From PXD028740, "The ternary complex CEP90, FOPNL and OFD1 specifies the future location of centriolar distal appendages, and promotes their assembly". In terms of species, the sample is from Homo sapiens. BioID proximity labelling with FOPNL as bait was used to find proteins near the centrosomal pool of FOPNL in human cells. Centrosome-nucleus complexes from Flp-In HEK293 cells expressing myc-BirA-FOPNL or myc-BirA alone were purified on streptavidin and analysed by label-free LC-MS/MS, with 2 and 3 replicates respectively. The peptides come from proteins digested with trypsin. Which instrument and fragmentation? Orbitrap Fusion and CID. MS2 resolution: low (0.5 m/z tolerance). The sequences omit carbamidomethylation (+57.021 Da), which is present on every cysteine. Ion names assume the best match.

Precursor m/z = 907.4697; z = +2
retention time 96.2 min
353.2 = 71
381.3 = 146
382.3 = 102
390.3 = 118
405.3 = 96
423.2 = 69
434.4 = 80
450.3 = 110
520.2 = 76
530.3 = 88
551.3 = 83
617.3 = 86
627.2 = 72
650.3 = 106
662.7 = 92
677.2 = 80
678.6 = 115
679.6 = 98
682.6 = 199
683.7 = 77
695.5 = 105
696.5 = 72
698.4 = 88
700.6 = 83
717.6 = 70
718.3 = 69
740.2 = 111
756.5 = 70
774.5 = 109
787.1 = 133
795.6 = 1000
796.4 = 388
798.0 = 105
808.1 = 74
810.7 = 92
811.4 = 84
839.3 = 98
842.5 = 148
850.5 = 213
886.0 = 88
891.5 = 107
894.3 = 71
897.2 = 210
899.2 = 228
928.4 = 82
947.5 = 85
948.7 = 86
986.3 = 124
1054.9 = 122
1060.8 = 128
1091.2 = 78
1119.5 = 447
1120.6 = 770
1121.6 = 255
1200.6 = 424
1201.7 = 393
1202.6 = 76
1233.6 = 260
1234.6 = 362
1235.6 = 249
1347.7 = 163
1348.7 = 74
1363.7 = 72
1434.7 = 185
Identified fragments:
551.3	y(4)+
650.3	y(5)+ +V
894.3	y(7)+ +ED
1119.5	y(9)+ +PQ
1233.6	y(10)+ +N
617.3	y(10)++
717.6	y(12)++ +SL
381.3	b(4)+
695.5	b(7)+ +SLN
405.3	y(3)-NH3+
450.3	b(5)-H2O+
677.2	b(7)-H2O+
353.2	a(4)+
Candidate: GPILSLNPQEDVEFQK
Est. probability: 75%